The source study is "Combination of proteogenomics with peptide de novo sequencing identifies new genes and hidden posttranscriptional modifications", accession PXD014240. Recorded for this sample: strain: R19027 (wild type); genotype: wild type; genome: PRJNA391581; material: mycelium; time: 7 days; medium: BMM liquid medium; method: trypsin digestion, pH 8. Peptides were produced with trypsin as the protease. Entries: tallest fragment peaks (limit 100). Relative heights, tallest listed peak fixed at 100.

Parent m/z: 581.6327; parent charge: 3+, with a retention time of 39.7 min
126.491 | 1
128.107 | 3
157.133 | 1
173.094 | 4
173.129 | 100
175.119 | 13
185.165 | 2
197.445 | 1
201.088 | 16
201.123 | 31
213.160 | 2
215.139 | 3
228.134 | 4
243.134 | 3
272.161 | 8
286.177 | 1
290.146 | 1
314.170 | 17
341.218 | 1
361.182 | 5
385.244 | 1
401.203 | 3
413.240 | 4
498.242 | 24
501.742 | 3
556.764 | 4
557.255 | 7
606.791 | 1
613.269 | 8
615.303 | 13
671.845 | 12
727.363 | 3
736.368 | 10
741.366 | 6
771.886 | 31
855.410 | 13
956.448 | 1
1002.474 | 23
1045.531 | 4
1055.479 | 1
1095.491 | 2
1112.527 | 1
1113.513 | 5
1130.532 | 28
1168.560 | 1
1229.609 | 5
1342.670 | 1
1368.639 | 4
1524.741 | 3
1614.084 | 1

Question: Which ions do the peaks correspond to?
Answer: y1 (175.119), y2 (290.146), y3 (361.182), y4 (498.242), y5 (613.269), y6 (741.366), y7 (855.410), y8 (1002.474), y8^2 (501.742), y9 (1130.532), y10 (1229.609), y10^2 (615.303), y11^2 (671.845), y12^2 (736.368), y13^2 (771.886), b2 (201.123), b3 (272.161), b4 (401.203), y9-H2O (1112.527), y9-NH3 (1113.513), y9-H2O^2 (556.764), y9-NH3^2 (557.255), y10-NH3^2 (606.791), a2 (173.129), internal AE-CO (173.094), internal LV-CO (185.165), internal AE (201.088), internal LV (213.160), internal EL-CO (215.139), internal VQ (228.134), internal EL (243.134), internal LAE (314.170), internal LVQ (341.218), internal AELV (413.240)

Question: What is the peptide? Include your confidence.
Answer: SLAELVQFNKDHADR, probability 0.99

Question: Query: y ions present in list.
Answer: y1, y2, y3, y4, y5, y6, y7, y8, y9, y10, y11, y12 and y13.

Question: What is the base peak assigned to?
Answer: m/z 173.129, ion a2, the first 2 residues (SL), charge 1+, minus CO.

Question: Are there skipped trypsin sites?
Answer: Missed cleavages: 1; C-terminal to K10.

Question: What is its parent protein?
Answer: Amidase domain-containing protein (SMACR_07005, A0A8S8ZT19), residues 445 to 459.